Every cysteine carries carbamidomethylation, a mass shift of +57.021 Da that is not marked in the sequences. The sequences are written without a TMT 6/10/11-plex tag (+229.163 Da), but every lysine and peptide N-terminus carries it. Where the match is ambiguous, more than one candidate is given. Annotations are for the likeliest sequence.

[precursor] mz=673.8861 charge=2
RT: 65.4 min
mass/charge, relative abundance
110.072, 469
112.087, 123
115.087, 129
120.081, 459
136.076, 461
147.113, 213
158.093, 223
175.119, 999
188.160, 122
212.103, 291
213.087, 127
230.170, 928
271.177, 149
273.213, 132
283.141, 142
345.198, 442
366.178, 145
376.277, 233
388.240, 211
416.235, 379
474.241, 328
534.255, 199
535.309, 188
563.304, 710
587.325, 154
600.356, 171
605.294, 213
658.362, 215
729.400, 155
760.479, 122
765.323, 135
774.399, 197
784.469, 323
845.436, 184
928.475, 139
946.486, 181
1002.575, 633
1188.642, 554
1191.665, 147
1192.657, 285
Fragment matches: 175.119 y1 +R, 784.469 y7, 1002.575 y9 +AF, 345.198 b1 +D, 416.235 b2 +A, 563.304 b3 +F, 774.399 b5 +PN, 845.436 b6 +A, 946.486 b7 +T, 158.093 y1-17, 271.177 y2-17, 928.475 b7-18, 388.240 a2, 535.309 a3, 212.103 internal PN, 283.141 internal PNA, 112.087 Imm-R-17, 120.081 Imm-F, 230.170 intact tag
Best hit: DAFPNATIIR - 99%
Modifications: only the fixed ones; Elemental formula: C58[13C]4H100N15[15N]O17; Theoretical neutral mass: 1345.7557 Da; Mass error: +1.5 ppm; Intensity explained: 59%; Cleavages seen: 7 of 9

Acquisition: Source species: Drosophila melanogaster. Sample details: extract: iPOND streptavidin pull-down of EdU-labelled nascent chromatin; multiplexed conditions: EdU pulse and thymidine chase replicates. Proteolysis was carried out with trypsin. Fragmentation mode: HCD.